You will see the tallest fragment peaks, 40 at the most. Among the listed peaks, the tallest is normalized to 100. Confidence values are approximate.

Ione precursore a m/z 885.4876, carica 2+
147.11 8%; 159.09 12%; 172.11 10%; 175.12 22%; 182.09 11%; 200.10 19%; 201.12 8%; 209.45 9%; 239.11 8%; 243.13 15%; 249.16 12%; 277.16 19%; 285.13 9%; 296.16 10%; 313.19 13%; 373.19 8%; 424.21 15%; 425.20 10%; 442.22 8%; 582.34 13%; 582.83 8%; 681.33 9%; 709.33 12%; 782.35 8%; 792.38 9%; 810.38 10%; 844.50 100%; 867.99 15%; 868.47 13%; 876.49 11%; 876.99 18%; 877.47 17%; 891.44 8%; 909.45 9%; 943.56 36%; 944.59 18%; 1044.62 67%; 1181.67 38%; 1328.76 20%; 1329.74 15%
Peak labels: 172.11 (a(2)) | 175.12 (y(1)) | 182.09 (b(2)-H2O) | 200.10 (b(2)) | 201.12 (TV internal) | 239.11 (HT internal) | 243.13 (LE internal) | 285.13 (FH internal) | 296.16 (b(3)-NH3) | 313.19 (b(3)) | 373.19 (PFQ internal) | 424.21 (b(4)-H2O) | 425.20 (b(4)-NH3) | 442.22 (b(4)) | 582.34 (y(10)-H2O 2+) | 582.83 (y(10)-NH3 2+) | 709.33 (b(6)-NH3) | 810.38 (b(7)-NH3) | 844.50 (y(7)) | 876.49 (parent-H2O 2+) | 876.99 (parent-NH3 2+) | 909.45 (b(8)-NH3) | 943.56 (y(8)) | 1044.62 (y(9)) | 1181.67 (y(10)) | 1328.76 (y(11))
Best candidate: QALEFHTVPFQLLAR - 0.99
Modifications: none | Calculated monoisotopic mass: 1768.9624 Da | Precursor error: -1.0 ppm | Bonds covered: 8 of 14 | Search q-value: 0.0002 | Protein match: Galectin-3-binding protein (LGALS3BP, Q08380) | Peptide ends: one end was not made by the enzyme | Order taken from the database: Q1-A2, P9-A14

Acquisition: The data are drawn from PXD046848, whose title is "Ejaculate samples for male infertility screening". Sampled organism(s): Homo sapiens. Sample conditions: material: whole ejaculate; clinical group: healthy normozoospermic fertile. Digestion: trypsin. Source instrument: Q Exactive HF.